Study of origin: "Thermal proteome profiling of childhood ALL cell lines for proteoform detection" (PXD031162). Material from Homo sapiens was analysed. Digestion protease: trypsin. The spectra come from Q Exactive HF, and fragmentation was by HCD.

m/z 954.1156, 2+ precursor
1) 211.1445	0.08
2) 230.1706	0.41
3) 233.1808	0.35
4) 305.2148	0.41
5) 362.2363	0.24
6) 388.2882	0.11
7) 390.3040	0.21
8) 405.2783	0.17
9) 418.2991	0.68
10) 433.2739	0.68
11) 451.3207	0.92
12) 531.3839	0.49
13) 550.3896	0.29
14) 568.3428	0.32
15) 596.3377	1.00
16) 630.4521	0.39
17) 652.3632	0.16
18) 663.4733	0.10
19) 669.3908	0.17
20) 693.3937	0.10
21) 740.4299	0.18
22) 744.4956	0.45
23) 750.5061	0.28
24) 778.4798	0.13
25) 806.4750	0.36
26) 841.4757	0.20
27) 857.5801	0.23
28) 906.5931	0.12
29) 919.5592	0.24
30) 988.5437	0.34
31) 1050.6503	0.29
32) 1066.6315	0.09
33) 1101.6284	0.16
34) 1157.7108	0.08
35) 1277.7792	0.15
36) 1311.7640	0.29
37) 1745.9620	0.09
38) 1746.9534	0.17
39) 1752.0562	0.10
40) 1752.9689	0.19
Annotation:
tag ion 305.2148
a1 390.3040
b1 418.2991
y1 451.3207
b2 531.3839
y2 550.3896
b3 630.4521
y3 663.4733
b4 744.4956
y4 750.5061
b5 857.5801
y6 906.5931
y8 1050.6503
y10 1277.7792
Interpretation: [TMTpro]-LLVNIGSGVSIVK[TMTpro] 99%
Theoretical neutral mass: 1906.2112 Da
Precursor mass error: +2.8 ppm
Intensity explained: 44%
Cleavages seen: 10 of 12
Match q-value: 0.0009
Protein: 4'-phosphopantetheine phosphatase (PANK4, Q9NVE7)
Taxon: Homo sapiens
Peptide ends: one end was not made by the enzyme
Order taken from the database: G6-S7, G8-V9